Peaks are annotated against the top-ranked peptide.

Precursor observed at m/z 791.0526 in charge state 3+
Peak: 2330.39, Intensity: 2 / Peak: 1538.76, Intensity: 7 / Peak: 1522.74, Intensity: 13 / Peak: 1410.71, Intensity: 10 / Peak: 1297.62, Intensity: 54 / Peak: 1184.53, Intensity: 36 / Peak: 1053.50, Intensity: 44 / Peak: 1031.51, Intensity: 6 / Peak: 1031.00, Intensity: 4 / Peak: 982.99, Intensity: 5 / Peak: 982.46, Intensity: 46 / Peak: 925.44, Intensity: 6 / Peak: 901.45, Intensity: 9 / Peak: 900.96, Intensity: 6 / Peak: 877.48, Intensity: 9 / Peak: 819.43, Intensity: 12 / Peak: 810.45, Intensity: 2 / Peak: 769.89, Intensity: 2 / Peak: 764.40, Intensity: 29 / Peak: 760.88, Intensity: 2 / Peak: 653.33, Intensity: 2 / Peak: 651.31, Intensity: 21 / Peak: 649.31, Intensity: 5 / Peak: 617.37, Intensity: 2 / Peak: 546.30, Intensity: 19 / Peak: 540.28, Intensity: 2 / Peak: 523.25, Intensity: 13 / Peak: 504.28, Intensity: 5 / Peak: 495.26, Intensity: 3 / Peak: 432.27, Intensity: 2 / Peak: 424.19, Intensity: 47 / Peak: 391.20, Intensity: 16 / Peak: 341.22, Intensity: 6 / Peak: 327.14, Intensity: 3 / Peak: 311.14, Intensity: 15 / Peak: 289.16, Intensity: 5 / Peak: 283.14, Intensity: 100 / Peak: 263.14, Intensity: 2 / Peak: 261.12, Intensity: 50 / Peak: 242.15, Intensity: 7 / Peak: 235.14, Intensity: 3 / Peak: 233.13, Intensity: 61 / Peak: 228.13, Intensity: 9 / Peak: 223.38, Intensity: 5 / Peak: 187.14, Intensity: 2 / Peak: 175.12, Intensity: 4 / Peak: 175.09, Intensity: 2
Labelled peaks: y1 +R (175.12); y3 +GG (289.16); y5 +KE (546.30); y8 +YTD (925.44); y9 +G (982.46); y10 +A (1053.50); y11 +M (1184.53); y12 +I (1297.62); y12++ (649.31); y13 +I (1410.71); y14 +Q (1538.76); y14++ (769.89); y15++ +V (819.43); y16++ +Y (900.96); y18++ +PY (1031.00); b2 +YF (311.14); y14-H2O++ (760.88); a2 (283.14); int. VQ (228.13); int. PY-CO (233.13); int. YV-CO (235.14); int. QI (242.15); int. PY (261.12); int. YV (263.14); int. YY (327.14); int. VQI (341.22); int. YVQ (391.20); int. PYY (424.19); int. YVQI (504.28); int. PYYV (523.25); int. PYYVQ (651.31); int. PYYVQI (764.40); y18++ isotope (1031.51)
Candidates:
1. YFPYYVQIIMAGYTDKEGGR | almost certain, 99%
Calculated monoisotopic mass: 2370.1355 Da
Mass error: +0.2 ppm
Bond coverage: 13 of 19
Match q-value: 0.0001
Source protein: Proteasome subunit beta (psmB2, A0A060HI51)
Protein positions: 111-130
Species: Nitrososphaera viennensis
Measured neutral mass: 2370.136 Da
Residues whose order the peaks leave open: Y1-F2, P3-Y4, Y13-D15, K16-E17

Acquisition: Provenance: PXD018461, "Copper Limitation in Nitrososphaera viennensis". Source species: Nitrososphaera viennensis EN76. The study examines how the soil ammonia-oxidizing archaeon Nitrososphaera viennensis responds to copper limitation induced by the chelator TETA. Transcriptomics compared copper-limited and copper-replete cultures. Proteomics covered only two copper-limited cultures harvested on day 13, with no control proteomes. Recorded for this sample: strain: EN76; material: cells; treatment: copper limitation (TETA chelator); time: 13 days; extract: TRIzol protein extract. Proteins were proteolysed with trypsin. For these measurements the instrument was Q Exactive Plus. These are deconvoluted peaks, so an ion of higher charge, the precursor included, can appear at its 1+ m/z.